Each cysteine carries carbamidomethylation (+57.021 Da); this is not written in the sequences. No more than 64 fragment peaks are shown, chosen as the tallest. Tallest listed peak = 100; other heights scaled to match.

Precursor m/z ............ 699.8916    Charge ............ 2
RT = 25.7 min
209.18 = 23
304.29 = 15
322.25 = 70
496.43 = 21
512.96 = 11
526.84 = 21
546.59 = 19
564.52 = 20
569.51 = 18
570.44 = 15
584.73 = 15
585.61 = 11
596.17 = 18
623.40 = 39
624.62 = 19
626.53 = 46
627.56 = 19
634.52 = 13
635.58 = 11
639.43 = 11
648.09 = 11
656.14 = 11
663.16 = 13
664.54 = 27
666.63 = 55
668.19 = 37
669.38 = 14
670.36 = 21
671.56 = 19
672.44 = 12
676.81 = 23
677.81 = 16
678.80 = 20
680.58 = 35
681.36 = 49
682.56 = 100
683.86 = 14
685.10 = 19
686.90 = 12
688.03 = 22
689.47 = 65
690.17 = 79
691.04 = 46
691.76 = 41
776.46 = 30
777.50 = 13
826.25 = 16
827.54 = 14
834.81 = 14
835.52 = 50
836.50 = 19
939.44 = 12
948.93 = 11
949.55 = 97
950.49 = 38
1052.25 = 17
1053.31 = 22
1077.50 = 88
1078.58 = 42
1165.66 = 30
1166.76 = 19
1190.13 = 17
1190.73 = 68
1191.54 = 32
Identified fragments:
y5: 623.40
y7: 835.52
y8: 949.55
y9: 1077.50
y10: 1190.73
y10^2: 596.17
y11^2: 664.54
b2: 209.18
b3: 322.25
b5: 564.52
b7: 776.46
b8: 939.44
b9^2: 526.84
b10: 1165.66
b3-18: 304.29
precursor-17^2: 691.76
b7 M+1: 777.50
y7 M+1: 836.50
y8 M+1: 950.49
y9 M+1: 1078.58
b10 M+1: 1166.76
y10 M+1: 1191.54
Possible peptides: {"AHIKNPDYILSK": 0.99}
Mods: none
Molecular formula: C64H103N17O18
Monoisotopic mass: 1397.7667 Da
Share of listed intensity explained: 44%

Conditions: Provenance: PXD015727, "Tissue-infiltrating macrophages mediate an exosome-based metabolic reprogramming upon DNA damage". The sample originates from Mus musculus. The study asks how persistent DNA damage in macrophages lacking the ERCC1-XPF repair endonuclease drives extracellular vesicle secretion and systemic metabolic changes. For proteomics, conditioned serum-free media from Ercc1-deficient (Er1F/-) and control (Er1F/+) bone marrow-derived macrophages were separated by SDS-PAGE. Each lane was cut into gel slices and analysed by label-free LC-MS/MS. Digestion of the proteins employed trypsin. Acquisition was done on LTQ Orbitrap. Fragments were measured at unit resolution, so match them within 0.5 m/z.